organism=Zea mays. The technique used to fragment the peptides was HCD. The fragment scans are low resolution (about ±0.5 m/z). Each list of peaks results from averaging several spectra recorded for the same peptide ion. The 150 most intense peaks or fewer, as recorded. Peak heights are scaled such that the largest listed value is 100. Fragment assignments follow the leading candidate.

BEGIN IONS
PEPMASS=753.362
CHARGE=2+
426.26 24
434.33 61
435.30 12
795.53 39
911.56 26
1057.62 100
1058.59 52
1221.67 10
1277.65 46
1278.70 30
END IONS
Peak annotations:
  434.33 y4
  795.53 y7 +YVV
  1057.62 y9 +FD
  1277.65 y11 +GY
  435.30 y4 M+1
  1058.59 y9 M+1
  1278.70 y11 M+1
Proposed peptide: DLGYFDYVVATDK
Probability: 90%
Elemental formula: C70H100N14O23
Calculated monoisotopic mass: 1504.7086 Da
Intensity explained: 85%